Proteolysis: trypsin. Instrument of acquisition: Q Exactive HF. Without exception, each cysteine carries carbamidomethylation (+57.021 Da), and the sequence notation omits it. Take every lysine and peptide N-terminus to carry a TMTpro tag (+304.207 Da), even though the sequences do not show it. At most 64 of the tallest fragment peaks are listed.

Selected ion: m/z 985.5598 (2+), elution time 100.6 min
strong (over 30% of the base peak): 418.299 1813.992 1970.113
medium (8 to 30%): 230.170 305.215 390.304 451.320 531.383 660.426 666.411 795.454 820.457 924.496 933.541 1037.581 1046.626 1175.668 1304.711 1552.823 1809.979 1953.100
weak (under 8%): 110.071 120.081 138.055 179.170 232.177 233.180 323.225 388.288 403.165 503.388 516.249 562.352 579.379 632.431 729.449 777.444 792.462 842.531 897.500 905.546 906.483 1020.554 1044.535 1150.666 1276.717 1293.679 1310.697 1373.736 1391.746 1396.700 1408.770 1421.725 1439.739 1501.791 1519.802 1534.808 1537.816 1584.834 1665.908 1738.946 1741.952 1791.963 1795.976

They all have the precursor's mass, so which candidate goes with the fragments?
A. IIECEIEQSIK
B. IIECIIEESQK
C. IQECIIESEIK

Option B.

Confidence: 99%
Ion assignments: {"prec": 1970.113, "b1": 418.299, "b4": 820.457, "b5": 933.541, "y3": 666.411, "y5": 924.496, "b6": 1046.626, "y1": 451.320, "b2": 531.383, "b3": 660.426, "y6": 1037.581, "y4": 795.454, "b7": 1175.668, "whole tag": 305.215, "a1": 390.304, "b8": 1304.711, "y10": 1552.823, "y9": 1439.739, "y8": 1310.697, "y2": 579.379, "a5": 905.546, "a4": 792.462, "y7": 1150.666, "b9": 1391.746, "y5-H2O": 906.483, "internal IEC": 403.165, "b10": 1519.802, "b10-H2O": 1501.791, "internal IECI": 516.249, "y4-H2O": 777.444, "a3": 632.431, "y9-H2O": 1421.725, "y6-NH3": 1020.554, "y2-NH3": 562.352, "a2": 503.388, "y10-H2O": 1534.808, "b9-H2O": 1373.736, "a8": 1276.717, "y8-NH3": 1293.679}